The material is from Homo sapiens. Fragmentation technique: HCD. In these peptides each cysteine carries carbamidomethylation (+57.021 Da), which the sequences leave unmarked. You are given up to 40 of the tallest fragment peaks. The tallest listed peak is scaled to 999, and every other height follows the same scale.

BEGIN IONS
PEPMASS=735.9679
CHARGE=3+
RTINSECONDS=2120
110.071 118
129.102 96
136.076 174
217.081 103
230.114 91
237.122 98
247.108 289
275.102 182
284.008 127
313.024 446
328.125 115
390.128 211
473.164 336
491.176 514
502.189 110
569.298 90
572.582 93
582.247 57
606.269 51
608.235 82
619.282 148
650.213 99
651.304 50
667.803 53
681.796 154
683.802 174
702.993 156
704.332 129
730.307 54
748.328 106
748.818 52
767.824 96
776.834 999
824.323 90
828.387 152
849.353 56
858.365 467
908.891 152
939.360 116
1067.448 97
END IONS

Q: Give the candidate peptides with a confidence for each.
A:
#1 [Gln->pyro-Glu]-QYDTYGEEGLKDGHQSSHGD | firm, 99%

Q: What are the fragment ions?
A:
| m/z | ion |
|---|---|
| 110.071 | H immonium |
| 136.076 | Y immonium |
| 217.081 | internal DT |
| 247.108 | a2 |
| 275.102 | b2 |
| 328.125 | y3 |
| 390.128 | b3 |
| 473.164 | b4-H2O |
| 491.176 | b4 |
| 502.189 | y5 |
| 619.282 | y12++ |
| 683.802 | y13++ |
| 748.328 | y14++ |
| 767.824 | y15-H2O++ |
| 776.834 | y15++ |
| 824.323 | y8 |
| 849.353 | y16-H2O++ |
| 858.365 | y16++ |
| 908.891 | y17++ |
| 939.360 | y9 |
| 1067.448 | y10 |